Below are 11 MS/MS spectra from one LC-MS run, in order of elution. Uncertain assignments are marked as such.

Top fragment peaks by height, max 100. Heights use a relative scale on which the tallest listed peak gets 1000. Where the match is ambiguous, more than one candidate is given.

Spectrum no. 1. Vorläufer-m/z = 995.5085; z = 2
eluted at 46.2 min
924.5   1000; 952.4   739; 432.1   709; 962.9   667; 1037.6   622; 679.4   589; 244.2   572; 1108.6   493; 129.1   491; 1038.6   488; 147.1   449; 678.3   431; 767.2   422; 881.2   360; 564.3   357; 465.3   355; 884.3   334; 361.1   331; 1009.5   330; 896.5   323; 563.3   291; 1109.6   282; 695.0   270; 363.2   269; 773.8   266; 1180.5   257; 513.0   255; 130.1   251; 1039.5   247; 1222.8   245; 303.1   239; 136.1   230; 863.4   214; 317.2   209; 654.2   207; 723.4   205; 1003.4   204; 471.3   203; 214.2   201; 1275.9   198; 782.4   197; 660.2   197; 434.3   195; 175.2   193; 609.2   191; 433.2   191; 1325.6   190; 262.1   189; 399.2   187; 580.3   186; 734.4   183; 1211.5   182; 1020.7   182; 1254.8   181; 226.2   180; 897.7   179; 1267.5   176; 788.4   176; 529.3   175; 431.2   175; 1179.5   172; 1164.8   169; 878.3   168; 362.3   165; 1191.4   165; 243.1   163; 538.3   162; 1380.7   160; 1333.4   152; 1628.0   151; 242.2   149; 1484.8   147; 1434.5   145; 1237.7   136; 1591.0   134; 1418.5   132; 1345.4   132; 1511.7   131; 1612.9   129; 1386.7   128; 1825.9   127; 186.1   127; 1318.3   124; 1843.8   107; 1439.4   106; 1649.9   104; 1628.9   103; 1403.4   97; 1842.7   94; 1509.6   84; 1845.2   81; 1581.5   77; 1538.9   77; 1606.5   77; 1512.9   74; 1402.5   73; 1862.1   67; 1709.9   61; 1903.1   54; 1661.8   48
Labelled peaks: 147.1 -> y1, 262.1 -> y2, 363.2 -> y3, 609.2 -> y5, 767.2 -> y7, 881.2 -> y8, 952.4 -> y9, 399.2 -> b3, 924.5 -> b8, 1037.6 -> b9, 1108.6 -> b10, 1222.8 -> b11, 1380.7 -> b13, 1511.7 -> b14, 863.4 -> y8-H2O, 1020.7 -> b9-NH3, 1709.9 -> b16-H2O, 1825.9 -> b17-NH3, 129.1 -> a1, 242.2 -> a2, 896.5 -> a8, 1038.6 -> b9 iso1, 1109.6 -> b10 iso1
Peptide candidates:
- RIENANILIANTGMDTDK at M+1 [high, 99%]
Mods: none
Bonds covered: 10 of 17
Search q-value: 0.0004
Source protein: T-complex protein 1 subunit beta (cct2.S, Q8AVB7)
Position in protein: 231-248
Species: Xenopus laevis

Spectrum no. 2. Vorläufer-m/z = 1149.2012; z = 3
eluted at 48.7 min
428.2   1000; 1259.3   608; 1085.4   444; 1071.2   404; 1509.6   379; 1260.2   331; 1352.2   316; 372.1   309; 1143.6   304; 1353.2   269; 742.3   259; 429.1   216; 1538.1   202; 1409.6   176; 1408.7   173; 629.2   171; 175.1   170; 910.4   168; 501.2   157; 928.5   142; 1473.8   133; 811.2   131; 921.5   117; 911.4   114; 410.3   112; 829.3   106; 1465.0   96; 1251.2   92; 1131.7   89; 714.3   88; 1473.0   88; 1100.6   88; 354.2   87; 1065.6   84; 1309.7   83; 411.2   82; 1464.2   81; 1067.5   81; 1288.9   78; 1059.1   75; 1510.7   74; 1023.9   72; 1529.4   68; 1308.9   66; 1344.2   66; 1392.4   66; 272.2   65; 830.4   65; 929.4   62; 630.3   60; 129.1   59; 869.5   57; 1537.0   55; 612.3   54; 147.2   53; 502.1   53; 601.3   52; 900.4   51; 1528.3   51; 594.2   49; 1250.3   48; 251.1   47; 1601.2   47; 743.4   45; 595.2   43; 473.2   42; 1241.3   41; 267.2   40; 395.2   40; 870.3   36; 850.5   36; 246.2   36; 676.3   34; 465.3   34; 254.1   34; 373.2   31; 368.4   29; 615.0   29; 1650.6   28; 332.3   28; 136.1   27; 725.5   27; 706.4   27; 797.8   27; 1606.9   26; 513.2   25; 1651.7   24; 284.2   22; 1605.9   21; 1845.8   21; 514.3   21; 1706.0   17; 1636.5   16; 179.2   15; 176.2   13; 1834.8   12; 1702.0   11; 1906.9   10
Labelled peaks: 175.1 -> y1, 428.2 -> y3, 272.2 -> y4(2+), 1259.3 -> y21(2+), 1352.2 -> y23(2+), 1408.7 -> y24(2+), 1473.0 -> y25(2+), 1605.9 -> y27(2+), 1071.2 -> y27(3+), 372.1 -> b3, 501.2 -> b4, 251.1 -> b4(2+), 629.2 -> b5, 742.3 -> b6, 829.3 -> b7, 928.5 -> b8, 513.2 -> b9(2+), 1509.6 -> b26(2+), 410.3 -> y3-H2O, 1528.3 -> y26-H2O(2+), 354.2 -> b3-H2O, 612.3 -> b5-NH3, 910.4 -> b8-H2O, 473.2 -> a4, 601.3 -> a5, 714.3 -> a6, 900.4 -> a8, 1464.2 -> y25-NH3(2+) or y25-H2O(2+), 136.1 -> Y immonium, 373.2 -> b3 iso1, 429.1 -> y3 iso1, 502.1 -> b4 iso1, 630.3 -> b5 iso1, 743.4 -> b6 iso1, 830.4 -> b7 iso1, 929.4 -> b8 iso1
Peptide candidates:
- AYHEQLSVPEITNACFEYSNQM[+15.9949]VKCDPRR at M+1 [fairly high, 90%]
Mods: oxidation on M22
Bonds covered: 11 of 28
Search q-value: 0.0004

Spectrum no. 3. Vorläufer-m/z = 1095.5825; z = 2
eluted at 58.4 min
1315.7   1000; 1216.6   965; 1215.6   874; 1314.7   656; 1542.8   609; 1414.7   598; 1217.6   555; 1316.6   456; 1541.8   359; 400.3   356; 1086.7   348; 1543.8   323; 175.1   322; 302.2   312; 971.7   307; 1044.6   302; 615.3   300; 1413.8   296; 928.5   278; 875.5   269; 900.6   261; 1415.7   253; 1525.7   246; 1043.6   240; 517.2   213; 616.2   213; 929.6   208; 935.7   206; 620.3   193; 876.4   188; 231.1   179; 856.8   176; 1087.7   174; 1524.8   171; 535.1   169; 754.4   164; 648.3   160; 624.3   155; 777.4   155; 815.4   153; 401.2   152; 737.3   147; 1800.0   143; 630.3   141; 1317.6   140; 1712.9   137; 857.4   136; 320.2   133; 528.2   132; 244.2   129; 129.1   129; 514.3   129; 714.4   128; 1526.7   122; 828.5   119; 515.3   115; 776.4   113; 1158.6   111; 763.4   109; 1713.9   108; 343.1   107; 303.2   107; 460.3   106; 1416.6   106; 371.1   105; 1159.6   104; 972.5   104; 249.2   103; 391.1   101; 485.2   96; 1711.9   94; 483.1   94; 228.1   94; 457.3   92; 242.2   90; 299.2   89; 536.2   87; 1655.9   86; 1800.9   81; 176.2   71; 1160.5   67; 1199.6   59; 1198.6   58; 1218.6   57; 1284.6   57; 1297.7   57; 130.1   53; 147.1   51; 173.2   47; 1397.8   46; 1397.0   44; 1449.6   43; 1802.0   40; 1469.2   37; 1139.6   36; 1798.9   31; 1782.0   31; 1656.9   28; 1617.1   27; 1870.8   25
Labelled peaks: 175.1 -> y1, 400.3 -> y3, 514.3 -> y4, 615.3 -> y5, 714.4 -> y6, 815.4 -> y7, 928.5 -> y8, 1043.6 -> y9, 1158.6 -> y10, 1215.6 -> y11, 1314.7 -> y12, 1413.8 -> y13, 1541.8 -> y14, 1711.9 -> y16, 1798.9 -> y17, 935.7 -> y18(2+), 249.2 -> b2, 320.2 -> b3, 391.1 -> b4, 535.1 -> b6, 648.3 -> b7, 776.4 -> b8, 875.5 -> b9, 1198.6 -> y11-NH3, 1297.7 -> y12-NH3, 1524.8 -> y14-NH3, 1782.0 -> y17-NH3, 231.1 -> b2-H2O, 302.2 -> b3-H2O, 460.3 -> b5-H2O, 517.2 -> b6-H2O, 630.3 -> b7-H2O, 857.4 -> b9-H2O, 620.3 -> a7, 876.4 -> b9 iso1, 929.6 -> y8 iso1
Peptide candidates:
- FTAASGIQVVGDDLTVTNPKR at M+1 [medium, 70%]
- FTAASGIQVVGDDLTVTN[+0.9840]PKR [very low, 25%]

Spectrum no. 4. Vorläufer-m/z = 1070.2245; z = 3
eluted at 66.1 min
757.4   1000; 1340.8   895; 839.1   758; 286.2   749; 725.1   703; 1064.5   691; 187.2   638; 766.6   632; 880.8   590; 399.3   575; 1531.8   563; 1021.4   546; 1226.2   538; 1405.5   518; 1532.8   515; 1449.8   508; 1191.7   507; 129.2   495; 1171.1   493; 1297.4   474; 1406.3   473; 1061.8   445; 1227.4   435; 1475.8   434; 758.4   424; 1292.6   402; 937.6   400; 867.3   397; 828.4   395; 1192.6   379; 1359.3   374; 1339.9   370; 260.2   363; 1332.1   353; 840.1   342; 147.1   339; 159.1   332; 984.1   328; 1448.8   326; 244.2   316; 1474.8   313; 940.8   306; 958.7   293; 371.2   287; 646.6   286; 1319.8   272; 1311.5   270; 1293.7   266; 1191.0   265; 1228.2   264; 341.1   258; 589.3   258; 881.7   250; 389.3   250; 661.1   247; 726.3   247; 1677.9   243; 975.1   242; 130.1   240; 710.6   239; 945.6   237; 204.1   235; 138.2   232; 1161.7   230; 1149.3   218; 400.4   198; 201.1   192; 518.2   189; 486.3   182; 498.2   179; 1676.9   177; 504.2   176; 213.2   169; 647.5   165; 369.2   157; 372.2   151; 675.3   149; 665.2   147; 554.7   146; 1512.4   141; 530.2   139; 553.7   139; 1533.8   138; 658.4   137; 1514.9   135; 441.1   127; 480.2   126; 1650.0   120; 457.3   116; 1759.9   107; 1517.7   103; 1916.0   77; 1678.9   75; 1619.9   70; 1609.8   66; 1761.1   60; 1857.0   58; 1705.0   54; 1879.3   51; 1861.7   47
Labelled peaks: 147.1 -> y1, 260.2 -> y2, 389.3 -> y3, 518.2 -> y4, 757.4 -> y7, 828.4 -> y8, 1191.7 -> y11, 1319.8 -> y12, 1531.8 -> y14, 766.6 -> y14(2+), 1759.9 -> y16, 880.8 -> y16(2+), 1916.0 -> y18, 958.7 -> y18(2+), 1064.5 -> y20(2+), 1171.1 -> y22(2+), 1339.9 -> y25(2+), 1405.5 -> y26(2+), 975.1 -> y27(3+), 187.2 -> b2, 286.2 -> b3, 399.3 -> b4, 530.2 -> b5, 1292.6 -> b12, 675.3 -> b13(2+), 1448.8 -> b14, 725.1 -> b14(2+), 1676.9 -> b16, 839.1 -> b16(2+), 1191.0 -> b22(2+), 1226.2 -> b23(2+), 940.8 -> b27(3+), 1474.8 -> b28(2+), 1021.4 -> b29(3+), 129.2 -> y1-H2O, 1514.9 -> y14-NH3, 159.1 -> a2, 371.2 -> y3-H2O or a4, 400.4 -> b4 iso1, 758.4 -> y7 iso1, 1192.6 -> y11 iso1, 1293.7 -> b12 iso1, 1532.8 -> y14 iso1, 1761.1 -> y16 iso1
Peptide candidates:
- SVVLMSHLGRPDGVPMPDKYSLAPAAEELK at M+1 [high, 99%]
Mods: none
Bonds covered: 18 of 29
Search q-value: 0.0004
Source protein: Phosphoglycerate kinase (pgk1.L, Q6DD48)
Position in protein: 57-86
Species: Xenopus laevis

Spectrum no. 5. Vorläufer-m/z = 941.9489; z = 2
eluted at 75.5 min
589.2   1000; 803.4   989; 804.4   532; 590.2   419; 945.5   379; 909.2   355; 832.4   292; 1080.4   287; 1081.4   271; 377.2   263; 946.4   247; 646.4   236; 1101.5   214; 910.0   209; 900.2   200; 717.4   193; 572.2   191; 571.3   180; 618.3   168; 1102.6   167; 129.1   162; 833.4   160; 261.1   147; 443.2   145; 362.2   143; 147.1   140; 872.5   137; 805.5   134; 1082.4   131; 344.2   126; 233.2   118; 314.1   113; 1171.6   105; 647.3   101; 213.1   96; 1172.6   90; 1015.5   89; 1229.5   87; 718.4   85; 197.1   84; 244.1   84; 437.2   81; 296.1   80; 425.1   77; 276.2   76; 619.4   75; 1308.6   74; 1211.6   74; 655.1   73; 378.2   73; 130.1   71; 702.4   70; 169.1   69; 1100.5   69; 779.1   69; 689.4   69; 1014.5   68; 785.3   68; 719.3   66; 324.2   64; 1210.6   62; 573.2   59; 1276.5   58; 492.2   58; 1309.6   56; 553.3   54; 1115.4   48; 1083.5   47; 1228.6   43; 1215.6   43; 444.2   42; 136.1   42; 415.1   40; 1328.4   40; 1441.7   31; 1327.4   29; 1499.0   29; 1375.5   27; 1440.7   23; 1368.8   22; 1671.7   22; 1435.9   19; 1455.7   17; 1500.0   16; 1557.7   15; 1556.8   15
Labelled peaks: 147.1 -> y1, 276.2 -> y2, 377.2 -> y3, 492.2 -> y4, 589.2 -> y5, 702.4 -> y6, 803.4 -> y7, 261.1 -> b2, 362.2 -> b3, 646.4 -> b5, 717.4 -> b6, 832.4 -> b7, 945.5 -> b8, 1080.4 -> b9, 129.1 -> y1-H2O, 571.3 -> y5-H2O, 572.2 -> y5-NH3, 785.3 -> y7-H2O, 244.1 -> b2-NH3, 344.2 -> b3-H2O, 1276.5 -> b11-H2O, 233.2 -> a2, 618.3 -> a5, 689.4 -> a6, 378.2 -> y3 iso1, 573.2 -> y5-NH3 iso1, 590.2 -> y5 iso1, 647.3 -> b5 iso1, 718.4 -> b6 iso1, 804.4 -> y7 iso1, 833.4 -> b7 iso1, 946.4 -> b8 iso1
Peptide candidates:
- LFTFHADIC[+31.9898]TLPDTEK [fairly high, 90%]
Mods: dioxidation on C9
Bonds covered: 13 of 15
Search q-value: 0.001
Source protein: Albumin (ALB, P02769)
Position in protein: 529-544
Species: Bos taurus

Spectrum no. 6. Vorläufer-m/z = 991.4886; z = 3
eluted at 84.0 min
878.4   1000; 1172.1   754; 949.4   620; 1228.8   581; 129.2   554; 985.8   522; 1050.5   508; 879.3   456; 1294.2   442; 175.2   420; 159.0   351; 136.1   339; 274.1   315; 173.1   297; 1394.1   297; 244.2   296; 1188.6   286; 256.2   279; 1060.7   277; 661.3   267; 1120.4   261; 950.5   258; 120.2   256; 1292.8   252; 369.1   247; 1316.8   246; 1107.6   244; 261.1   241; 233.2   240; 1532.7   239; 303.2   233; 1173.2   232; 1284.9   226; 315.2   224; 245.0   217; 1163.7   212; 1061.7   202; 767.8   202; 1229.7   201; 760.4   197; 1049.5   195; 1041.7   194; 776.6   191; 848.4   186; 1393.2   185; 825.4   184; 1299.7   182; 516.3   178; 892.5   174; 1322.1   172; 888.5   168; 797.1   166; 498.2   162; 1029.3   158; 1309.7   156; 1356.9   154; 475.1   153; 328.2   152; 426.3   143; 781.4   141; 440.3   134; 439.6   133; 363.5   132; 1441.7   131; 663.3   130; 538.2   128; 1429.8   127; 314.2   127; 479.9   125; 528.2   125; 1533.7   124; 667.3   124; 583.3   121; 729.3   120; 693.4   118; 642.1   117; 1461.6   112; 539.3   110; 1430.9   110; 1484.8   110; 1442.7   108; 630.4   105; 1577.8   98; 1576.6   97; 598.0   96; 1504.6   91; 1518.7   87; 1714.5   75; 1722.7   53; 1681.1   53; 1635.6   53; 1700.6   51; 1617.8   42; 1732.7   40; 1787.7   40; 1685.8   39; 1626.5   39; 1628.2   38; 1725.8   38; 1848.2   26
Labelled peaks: 175.2 -> y1, 661.3 -> y5, 760.4 -> y6, 888.5 -> y7, 1060.7 -> y9, 1188.6 -> y10, 1316.8 -> y11, 1429.8 -> y12, 1050.5 -> y17(2+), 1107.6 -> y18(2+), 1172.1 -> y19(2+), 1228.8 -> y20(2+), 1393.2 -> y23(2+), 274.1 -> b2, 516.3 -> b4, 892.5 -> b14(2+), 1299.7 -> y11-NH3, 256.2 -> b2-H2O, 369.1 -> b3-H2O, 498.2 -> b4-H2O, 120.2 -> F immonium, 159.0 -> W immonium, 1061.7 -> y9 iso1, 1430.9 -> y12 iso1
Peptide candidates:
- WSLELEDQEKHFLQQATQVNAWDR at M+1 [high, 99%]
Mods: none
Bonds covered: 14 of 23
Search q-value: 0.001

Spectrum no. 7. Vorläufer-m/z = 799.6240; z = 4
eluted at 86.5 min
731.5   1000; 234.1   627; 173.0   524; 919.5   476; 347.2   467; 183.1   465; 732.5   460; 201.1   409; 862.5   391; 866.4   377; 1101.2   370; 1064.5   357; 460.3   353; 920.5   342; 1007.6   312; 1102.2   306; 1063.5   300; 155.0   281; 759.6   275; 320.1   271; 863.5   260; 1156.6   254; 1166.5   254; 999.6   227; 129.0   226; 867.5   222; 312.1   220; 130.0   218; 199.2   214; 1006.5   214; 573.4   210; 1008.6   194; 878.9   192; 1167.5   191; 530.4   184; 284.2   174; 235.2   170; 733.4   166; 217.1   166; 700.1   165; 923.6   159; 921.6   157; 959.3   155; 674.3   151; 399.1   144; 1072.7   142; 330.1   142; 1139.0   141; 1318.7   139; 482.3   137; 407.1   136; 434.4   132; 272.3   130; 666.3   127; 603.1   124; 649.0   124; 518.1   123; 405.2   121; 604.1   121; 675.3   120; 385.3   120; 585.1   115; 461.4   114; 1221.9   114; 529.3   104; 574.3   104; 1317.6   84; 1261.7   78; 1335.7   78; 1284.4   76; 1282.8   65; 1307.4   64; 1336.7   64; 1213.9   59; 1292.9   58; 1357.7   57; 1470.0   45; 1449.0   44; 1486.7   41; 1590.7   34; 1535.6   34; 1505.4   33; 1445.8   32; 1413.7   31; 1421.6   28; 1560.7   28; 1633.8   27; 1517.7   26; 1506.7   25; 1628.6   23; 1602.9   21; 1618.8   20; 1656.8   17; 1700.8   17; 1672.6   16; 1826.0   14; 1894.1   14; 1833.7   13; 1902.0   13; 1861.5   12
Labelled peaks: none
Peptide candidates: no peptide assigned

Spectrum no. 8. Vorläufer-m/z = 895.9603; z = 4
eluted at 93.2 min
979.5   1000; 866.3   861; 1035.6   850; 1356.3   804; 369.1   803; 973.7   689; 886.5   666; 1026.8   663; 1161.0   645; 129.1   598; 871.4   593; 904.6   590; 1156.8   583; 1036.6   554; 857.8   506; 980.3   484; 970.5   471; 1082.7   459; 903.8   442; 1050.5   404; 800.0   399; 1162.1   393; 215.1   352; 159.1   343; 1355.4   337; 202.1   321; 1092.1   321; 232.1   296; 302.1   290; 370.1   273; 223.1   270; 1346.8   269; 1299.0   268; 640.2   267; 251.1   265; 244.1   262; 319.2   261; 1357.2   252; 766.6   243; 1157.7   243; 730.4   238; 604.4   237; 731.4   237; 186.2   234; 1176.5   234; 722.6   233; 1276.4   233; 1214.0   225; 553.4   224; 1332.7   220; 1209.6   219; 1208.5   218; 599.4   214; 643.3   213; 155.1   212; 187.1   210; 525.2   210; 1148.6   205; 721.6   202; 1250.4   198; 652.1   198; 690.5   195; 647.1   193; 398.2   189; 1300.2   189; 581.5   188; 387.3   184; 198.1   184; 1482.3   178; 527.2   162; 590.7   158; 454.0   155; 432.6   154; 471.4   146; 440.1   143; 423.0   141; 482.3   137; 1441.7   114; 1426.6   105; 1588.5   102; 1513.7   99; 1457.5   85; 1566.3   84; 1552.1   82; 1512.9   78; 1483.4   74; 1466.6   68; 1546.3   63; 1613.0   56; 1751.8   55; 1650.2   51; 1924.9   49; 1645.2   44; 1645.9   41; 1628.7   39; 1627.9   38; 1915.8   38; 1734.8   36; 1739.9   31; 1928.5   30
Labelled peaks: 232.1 -> y2, 319.2 -> y3, 871.4 -> y9, 1148.6 -> y24(2+), 302.1 -> b2, 647.1 -> b5, 599.4 -> b10(2+), 1627.9 -> b16, 857.8 -> b17(2+), 1035.6 -> b20(2+), 1092.1 -> b21(2+), 1156.8 -> b22(2+), 1299.0 -> b25(2+), 866.3 -> b25(3+), 1355.4 -> b26(2+), 903.8 -> b26(3+), 1050.5 -> b31(3+), 1026.8 -> b30(3+) or b20-H2O(2+), 1566.3 -> b31-NH3(2+) or b31-H2O(2+), 159.1 -> W immonium, 1628.7 -> b16 iso1
Peptide candidates:
- WDTEDKVSHVSTGGGASLELLEGKVLPGVDALSNV at M+1 [fairly high, 90%]
Mods: none
Bonds covered: 14 of 34
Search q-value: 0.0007

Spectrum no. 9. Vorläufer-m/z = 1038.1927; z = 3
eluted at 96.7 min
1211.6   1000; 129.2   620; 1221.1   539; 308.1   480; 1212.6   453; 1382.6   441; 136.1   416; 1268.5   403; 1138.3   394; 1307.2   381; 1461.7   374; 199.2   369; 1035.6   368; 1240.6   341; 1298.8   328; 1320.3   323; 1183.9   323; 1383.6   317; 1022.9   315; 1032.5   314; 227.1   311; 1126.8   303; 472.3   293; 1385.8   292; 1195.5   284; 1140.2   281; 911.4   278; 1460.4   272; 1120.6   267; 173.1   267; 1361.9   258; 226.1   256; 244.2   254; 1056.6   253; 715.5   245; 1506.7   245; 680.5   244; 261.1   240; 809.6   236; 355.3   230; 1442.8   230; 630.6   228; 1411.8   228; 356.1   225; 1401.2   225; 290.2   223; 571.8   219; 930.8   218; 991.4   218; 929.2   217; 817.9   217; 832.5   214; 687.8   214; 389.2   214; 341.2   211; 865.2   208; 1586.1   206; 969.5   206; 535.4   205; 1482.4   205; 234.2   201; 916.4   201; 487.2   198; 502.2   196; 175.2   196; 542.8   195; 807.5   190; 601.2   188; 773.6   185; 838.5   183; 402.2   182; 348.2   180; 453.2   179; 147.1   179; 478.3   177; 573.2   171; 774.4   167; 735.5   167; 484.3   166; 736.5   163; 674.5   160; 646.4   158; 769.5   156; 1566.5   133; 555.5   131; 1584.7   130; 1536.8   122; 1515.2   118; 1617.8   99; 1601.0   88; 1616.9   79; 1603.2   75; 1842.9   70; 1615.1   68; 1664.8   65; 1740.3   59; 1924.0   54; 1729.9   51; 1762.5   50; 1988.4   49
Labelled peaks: 175.2 -> y1, 290.2 -> y2, 453.2 -> y3, 838.5 -> y6, 969.5 -> y7, 1211.6 -> y9, 1268.5 -> y10, 1442.8 -> y25(2+), 227.1 -> b2, 487.2 -> b4, 601.2 -> b5, 1035.6 -> b9, 680.5 -> b12(2+), 773.6 -> b14(2+), 1616.9 -> b15, 1729.9 -> b16, 1842.9 -> b17, 199.2 -> a2, 573.2 -> y4-NH3 or a5, 136.1 -> Y immonium, 1212.6 -> y9 iso1, 1617.8 -> b15 iso1
Peptide candidates:
- LLEMNLIHAPQVADAILGNQMFTHYDR at M+2 [high, 99%]
Mods: none
Bonds covered: 15 of 26
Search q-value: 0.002

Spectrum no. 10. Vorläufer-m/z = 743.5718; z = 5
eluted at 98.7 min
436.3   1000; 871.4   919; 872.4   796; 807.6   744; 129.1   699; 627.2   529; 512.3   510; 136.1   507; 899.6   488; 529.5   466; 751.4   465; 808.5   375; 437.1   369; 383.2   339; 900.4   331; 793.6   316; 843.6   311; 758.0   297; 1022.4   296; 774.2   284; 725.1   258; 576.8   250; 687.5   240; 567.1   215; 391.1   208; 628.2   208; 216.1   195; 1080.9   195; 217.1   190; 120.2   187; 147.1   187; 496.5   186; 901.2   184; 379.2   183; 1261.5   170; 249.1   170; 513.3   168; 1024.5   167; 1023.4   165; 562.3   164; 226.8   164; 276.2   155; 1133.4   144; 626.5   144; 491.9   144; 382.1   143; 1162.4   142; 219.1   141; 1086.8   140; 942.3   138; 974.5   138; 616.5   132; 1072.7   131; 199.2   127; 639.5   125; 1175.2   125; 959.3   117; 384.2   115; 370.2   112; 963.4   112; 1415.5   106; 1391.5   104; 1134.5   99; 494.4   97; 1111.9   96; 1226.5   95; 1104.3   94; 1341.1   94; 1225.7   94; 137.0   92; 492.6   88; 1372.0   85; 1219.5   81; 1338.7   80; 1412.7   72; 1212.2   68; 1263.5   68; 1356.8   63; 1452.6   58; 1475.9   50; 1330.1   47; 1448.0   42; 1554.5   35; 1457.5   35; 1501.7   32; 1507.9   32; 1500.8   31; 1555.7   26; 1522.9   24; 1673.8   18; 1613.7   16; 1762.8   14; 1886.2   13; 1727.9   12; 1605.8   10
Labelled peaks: 147.1 -> y1, 383.2 -> y3, 512.3 -> y4, 627.2 -> y5, 774.2 -> y6, 871.4 -> y7, 436.3 -> y7(2+), 1022.4 -> y8, 1391.5 -> y11, 1554.5 -> y12, 959.3 -> y15(2+), 1448.0 -> y24(2+), 276.2 -> b2, 391.1 -> b3, 616.5 -> b10(2+), 1500.8 -> b13, 1613.7 -> b14, 807.6 -> b14(2+), 899.6 -> b16(2+), 1080.9 -> b19(2+), 1162.4 -> b20(2+), 129.1 -> y1-H2O, 1133.4 -> y9-NH3, 1261.5 -> y10-NH3, 639.5 -> y15(3+) or y10(2+), 136.1 -> Y immonium, 384.2 -> y3 iso1, 513.3 -> y4 iso1, 628.2 -> y5 iso1, 1023.4 -> y8 iso1, 1134.5 -> y9-NH3 iso1, 1501.7 -> b13 iso1, 1555.7 -> y12 iso1
Peptide candidates:
- FKDLGEEHFKGLVLIAFSQYLQQC[+47.9847]PFDEHVK [fairly high, 85%]
Mods: trioxidation on C24
Bonds covered: 16 of 30
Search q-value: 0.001
Source protein: Albumin (ALB, P02769)
Position in protein: 35-65
Species: Bos taurus

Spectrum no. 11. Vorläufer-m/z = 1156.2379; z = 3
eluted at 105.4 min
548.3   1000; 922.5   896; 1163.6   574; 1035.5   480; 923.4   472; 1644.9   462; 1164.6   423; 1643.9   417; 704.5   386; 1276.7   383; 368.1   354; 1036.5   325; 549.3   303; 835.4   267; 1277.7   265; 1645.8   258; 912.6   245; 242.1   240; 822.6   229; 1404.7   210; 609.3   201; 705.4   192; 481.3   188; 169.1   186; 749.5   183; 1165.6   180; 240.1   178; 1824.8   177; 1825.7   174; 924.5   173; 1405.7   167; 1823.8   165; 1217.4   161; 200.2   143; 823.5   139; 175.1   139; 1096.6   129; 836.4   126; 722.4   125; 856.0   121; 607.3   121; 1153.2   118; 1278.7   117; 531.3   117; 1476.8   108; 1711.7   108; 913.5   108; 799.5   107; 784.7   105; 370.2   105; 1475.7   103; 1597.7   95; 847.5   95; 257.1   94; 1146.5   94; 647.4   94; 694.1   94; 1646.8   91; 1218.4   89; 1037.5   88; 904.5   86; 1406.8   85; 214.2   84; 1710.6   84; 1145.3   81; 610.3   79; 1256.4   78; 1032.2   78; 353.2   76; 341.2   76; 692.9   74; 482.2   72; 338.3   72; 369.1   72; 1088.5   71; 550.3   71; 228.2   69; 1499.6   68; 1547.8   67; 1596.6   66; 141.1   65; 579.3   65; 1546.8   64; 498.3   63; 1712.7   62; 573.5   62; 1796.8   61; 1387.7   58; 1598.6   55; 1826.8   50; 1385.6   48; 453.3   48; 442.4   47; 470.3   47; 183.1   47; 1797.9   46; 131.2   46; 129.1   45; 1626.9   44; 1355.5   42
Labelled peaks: 175.1 -> y1, 338.3 -> y2, 548.3 -> y4, 647.4 -> y5, 835.4 -> y7, 922.5 -> y8, 1035.5 -> y9, 1163.6 -> y10, 1276.7 -> y11, 1404.7 -> y12, 1475.7 -> y13, 1546.8 -> y14, 1643.9 -> y15, 822.6 -> y15(2+), 242.1 -> b2, 341.2 -> b3, 470.3 -> b4, 607.3 -> b5, 749.5 -> b13(2+), 1596.6 -> b14, 1710.6 -> b15, 856.0 -> b15(2+), 1823.8 -> b16, 912.6 -> b16(2+), 1032.2 -> b19(2+), 531.3 -> y4-NH3, 1146.5 -> y10-NH3, 1387.7 -> y12-NH3, 1626.9 -> y15-NH3, 453.3 -> b4-NH3, 214.2 -> a2, 579.3 -> a5, 704.5 -> y6 or b6, 549.3 -> y4 iso1, 836.4 -> y7 iso1, 923.4 -> y8 iso1, 1036.5 -> y9 iso1, 1164.6 -> y10 iso1, 1277.7 -> y11 iso1, 1405.7 -> y12 iso1, 1476.8 -> y13 iso1, 1547.8 -> y14 iso1, 1644.9 -> y15 iso1, 1711.7 -> b15 iso1, 1824.8 -> b16 iso1
Peptide candidates:
- LQVEHPCTEM[+15.9949]ICD[-18.0106]VNLPAAQLQISMGVPLYR [medium, 65%]
- LQVEHPCT[-18.0106]EM[+15.9949]ICDVNLPAAQLQISMGVPLYR [very low, 10%]
- LQVEHPCTE[-18.0106]M[+15.9949]ICDVNLPAAQLQISMGVPLYR [very low, 5%]
Source protein: acetyl-CoA carboxylase (LOC108715603, A0A1L8HZX3)
Position in protein: 545-575
Species: Xenopus laevis

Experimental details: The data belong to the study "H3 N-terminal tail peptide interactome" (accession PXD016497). The sample analysed here came from Xenopus laevis. Sample conditions: material: egg extract; extract: biotinylated H3.3 N-terminal tail peptide pull-down, streptavidin beads. Proteolysis: trypsin. MS instrument: Orbitrap Fusion | fragmentation: HCD. MS2 resolution: low (0.5 m/z tolerance).